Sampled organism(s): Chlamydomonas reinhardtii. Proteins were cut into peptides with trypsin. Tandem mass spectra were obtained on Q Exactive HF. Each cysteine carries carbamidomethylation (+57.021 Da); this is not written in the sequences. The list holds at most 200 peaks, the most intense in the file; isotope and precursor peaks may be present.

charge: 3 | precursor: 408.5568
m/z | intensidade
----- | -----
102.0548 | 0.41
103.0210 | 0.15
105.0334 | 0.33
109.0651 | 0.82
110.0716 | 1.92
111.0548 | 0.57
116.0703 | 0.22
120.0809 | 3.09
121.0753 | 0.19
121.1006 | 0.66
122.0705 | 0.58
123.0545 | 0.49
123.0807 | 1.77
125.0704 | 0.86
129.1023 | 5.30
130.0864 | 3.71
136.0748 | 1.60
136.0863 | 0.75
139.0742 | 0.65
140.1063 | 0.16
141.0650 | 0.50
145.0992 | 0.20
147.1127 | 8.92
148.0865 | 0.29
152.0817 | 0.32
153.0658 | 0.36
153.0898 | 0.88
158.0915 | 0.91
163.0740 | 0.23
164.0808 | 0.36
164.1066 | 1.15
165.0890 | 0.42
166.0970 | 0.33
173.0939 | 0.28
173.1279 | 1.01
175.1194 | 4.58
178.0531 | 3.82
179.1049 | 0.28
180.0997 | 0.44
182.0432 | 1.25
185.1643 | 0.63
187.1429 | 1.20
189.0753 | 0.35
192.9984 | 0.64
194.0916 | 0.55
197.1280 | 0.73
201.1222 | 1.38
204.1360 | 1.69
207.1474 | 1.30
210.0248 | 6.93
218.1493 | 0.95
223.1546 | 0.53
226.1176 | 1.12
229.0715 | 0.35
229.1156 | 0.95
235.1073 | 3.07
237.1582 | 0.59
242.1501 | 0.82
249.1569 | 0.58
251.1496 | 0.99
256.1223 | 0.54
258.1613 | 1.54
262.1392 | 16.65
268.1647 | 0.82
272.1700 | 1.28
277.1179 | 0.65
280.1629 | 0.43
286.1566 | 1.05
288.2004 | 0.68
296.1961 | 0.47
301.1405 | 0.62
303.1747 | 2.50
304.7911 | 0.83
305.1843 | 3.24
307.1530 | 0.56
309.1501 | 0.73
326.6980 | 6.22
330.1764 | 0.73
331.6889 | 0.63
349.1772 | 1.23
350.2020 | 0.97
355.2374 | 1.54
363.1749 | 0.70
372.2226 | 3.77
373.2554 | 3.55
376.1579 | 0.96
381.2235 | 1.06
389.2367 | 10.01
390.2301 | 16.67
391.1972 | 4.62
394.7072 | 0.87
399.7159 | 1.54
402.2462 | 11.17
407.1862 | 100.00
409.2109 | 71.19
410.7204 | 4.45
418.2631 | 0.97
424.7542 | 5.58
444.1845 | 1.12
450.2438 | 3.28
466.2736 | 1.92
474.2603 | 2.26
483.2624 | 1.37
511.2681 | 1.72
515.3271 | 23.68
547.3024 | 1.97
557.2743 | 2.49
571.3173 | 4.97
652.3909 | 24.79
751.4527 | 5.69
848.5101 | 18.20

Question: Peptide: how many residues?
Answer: Its length is 11 residues.

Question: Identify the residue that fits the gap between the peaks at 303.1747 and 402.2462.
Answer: A difference of 99.0715 is observed; it matches valine (V), residue mass 99.0684.

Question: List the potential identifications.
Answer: LDM(ox)PVHLVAGR (confidence 0.99)

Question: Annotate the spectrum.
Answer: 409.2109 = b4-CH4SO, 652.3909 = y6, 515.3271 = y5, 848.5101 = y8, 402.2462 = y4, 326.6980 = y6²⁺, 751.4527 = y7, 424.7542 = y8²⁺, 175.1194 = y1, 303.1747 = y3, 110.0716 = Imm-H, 201.1222 = a2, 286.1566 = y3-NH3, 376.1579 = b3, 229.1156 = b2, 158.0915 = y1-NH3

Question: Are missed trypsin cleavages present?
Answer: No.

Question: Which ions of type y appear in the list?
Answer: y1, y3, y4, y5, y6, y7 and y8.

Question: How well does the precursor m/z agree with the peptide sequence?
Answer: The m/z should be 408.5570 in theory, so the error is -0.5 ppm.

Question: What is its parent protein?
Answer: Partial AB-hydrolase lipase domain-containing protein (CHLRE_12g541352v5, A0A2K3D712), residues 1283 to 1293.